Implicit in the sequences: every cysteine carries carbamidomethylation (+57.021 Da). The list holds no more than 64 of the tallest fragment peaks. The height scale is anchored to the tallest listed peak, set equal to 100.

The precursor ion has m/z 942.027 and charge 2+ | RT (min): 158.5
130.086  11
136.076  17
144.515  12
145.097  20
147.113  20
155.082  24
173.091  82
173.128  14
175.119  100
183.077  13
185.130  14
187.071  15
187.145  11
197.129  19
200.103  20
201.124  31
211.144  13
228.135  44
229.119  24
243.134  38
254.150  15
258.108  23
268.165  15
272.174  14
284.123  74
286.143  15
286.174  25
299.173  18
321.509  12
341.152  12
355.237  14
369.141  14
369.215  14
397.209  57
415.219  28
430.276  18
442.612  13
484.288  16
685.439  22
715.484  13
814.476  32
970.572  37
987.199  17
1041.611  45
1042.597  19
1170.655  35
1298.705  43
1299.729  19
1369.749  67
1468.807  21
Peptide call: TALEVAQEAGVEGVVAALR, 0.99
PTMs: none; Elemental formula: C81H139N23O28; Matched intensity: 69%; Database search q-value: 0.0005; Species: Chlamydomonas reinhardtii; Residues the ladder does not order: T1-A2, G10-V11, G13-V15, A16-L18
Ions assigned:
145.10,a2
155.08,b2-H2O
173.09,b2
175.12,y1
185.13,internal AL
187.07,internal EG
200.10,internal AQ
201.12,internal EV-CO
228.14,internal AGV
229.12,internal EV
243.13,internal LE
258.11,internal QE
268.17,b3-H2O
286.17,b3
299.17,internal VAQ
397.21,b4-H2O
415.22,b4
430.28,y4
685.44,y7
814.48,y8
970.57,y10
1041.61,y11
1170.66,y12
1298.71,y13
1369.75,y14
1468.81,y15

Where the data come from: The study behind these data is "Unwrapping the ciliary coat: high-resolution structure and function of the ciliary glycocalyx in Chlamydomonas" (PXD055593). The origin of the sample is Chlamydomonas reinhardtii. Experimental condition: strain: M32; genotype: wild type; material: isolated cilia. Proteins were cut into peptides with trypsin. Tandem mass spectra were obtained on Q Exactive HF by means of HCD fragmentation.